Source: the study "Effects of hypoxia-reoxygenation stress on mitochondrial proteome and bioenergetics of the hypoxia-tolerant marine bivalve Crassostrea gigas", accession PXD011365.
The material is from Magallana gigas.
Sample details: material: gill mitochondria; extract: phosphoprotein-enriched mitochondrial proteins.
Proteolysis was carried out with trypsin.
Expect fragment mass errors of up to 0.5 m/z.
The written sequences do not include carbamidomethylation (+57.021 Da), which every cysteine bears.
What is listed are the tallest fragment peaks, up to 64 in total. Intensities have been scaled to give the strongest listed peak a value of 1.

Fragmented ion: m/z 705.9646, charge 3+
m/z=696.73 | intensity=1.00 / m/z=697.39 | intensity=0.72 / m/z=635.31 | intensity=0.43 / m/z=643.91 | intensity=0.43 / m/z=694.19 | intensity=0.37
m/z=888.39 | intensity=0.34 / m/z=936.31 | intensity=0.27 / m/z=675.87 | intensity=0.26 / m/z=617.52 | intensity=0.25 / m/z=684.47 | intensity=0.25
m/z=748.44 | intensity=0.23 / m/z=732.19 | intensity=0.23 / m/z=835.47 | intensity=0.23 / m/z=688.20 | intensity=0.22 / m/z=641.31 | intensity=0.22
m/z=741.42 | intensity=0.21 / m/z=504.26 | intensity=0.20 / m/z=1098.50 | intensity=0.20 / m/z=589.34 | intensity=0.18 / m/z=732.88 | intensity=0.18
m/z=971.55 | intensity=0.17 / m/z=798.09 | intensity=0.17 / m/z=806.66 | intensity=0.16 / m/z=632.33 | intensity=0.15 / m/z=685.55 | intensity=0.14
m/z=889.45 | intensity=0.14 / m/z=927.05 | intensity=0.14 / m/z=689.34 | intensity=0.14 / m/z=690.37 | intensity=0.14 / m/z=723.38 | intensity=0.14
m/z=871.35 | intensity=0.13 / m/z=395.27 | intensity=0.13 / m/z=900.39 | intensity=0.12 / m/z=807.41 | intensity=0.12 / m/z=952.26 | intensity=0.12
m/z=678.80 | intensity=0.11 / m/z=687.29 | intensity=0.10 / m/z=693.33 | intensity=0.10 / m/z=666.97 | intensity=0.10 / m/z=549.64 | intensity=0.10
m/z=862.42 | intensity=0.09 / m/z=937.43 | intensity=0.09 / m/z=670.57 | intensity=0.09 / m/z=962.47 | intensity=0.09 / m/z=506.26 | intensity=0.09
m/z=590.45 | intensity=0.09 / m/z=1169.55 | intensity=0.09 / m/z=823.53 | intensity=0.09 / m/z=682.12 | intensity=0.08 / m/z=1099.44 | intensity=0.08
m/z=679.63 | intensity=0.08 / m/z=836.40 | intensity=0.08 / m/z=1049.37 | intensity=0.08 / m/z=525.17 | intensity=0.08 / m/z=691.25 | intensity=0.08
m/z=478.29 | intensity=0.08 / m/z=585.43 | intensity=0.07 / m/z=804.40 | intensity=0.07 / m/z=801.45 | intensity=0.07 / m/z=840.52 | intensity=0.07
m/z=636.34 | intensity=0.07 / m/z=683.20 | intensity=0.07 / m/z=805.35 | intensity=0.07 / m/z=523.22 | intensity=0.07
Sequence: TFHDDSMSGAMTSIMEEAR
Assignment confidence: 90%
PTMs: none
Intensity explained: 24%
Backbone bonds with an ion: 7 of 18
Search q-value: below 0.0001
Neutral mass: 2114.872 Da
Order taken from the database: T1-A10, M11-T12, E17-A18
Explained peaks: 635.31 y5+, 675.87 b13-H2O++, 748.44 y6+, 835.47 y7+, 641.31 b12++, 741.42 b14++, 504.26 y4+, 971.55 b18++, 927.05 b17-H2O++, 871.35 b16++, 862.42 b16-H2O++, 962.47 b18-H2O++, 836.40 y7+ isotope, 1049.37 b10+, 636.34 y5+ isotope